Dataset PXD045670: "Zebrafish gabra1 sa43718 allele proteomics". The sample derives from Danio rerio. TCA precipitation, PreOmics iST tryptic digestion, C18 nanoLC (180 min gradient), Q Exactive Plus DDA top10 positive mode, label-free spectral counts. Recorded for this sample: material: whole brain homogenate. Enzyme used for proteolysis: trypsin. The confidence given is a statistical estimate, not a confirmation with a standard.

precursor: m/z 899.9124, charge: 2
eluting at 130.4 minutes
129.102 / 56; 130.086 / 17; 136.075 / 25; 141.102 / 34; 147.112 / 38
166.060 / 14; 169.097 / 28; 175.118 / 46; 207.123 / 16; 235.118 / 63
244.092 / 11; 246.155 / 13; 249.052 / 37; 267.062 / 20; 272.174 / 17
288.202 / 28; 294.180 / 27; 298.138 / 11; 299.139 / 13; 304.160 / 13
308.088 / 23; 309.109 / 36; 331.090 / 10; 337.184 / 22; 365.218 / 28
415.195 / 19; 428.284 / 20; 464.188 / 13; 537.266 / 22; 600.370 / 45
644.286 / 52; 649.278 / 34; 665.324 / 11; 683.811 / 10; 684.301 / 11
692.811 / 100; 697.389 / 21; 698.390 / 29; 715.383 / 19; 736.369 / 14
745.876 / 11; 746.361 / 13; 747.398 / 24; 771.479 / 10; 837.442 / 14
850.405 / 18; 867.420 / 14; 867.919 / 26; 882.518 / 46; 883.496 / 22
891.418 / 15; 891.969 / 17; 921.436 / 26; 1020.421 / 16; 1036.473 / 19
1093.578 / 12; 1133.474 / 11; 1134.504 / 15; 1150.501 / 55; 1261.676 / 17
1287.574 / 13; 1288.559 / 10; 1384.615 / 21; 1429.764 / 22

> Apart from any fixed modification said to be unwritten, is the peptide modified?
No.

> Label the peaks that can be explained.
692.811 (y13++), 129.102 (y1-H2O+), 1150.501 (y11+), 644.286 (y12++), 147.112 (y1+), 365.218 (y3+), 294.180 (y2+), 921.436 (y9+), 537.266 (y5+), 1384.615 (y13+), 1036.473 (y10+), 415.195 (b3+), 850.405 (y8+), 272.174 (a2+), 130.086 (y1-NH3+), 1134.504 (b10+), 736.369 (y7+), 464.188 (int(DPHN)), 1287.574 (y12+), 244.092 (int(GDA)), 684.301 (y13-NH3++), 1133.474 (y11-NH3+), 665.324 (y6+), 683.811 (y13-H2O++)

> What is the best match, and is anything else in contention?
LWDPHNDANAQGDAFK
ID confidence: 99%

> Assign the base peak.
You are looking at y13++ at m/z 692.811, which corresponds to the last 13 residues (PHNDANAQGDAFK), charge 2+.

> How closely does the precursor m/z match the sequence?
Theoretical m/z = 899.9108, thus error = +1.8 ppm.

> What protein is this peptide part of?
U1 small nuclear ribonucleoprotein 70 kDa (snrnp70, Q6DRE8), residues 88 to 103.

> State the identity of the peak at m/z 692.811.
Ion y13++ is the peak at m/z 692.811: the last 13 residues (PHNDANAQGDAFK), charge 2+.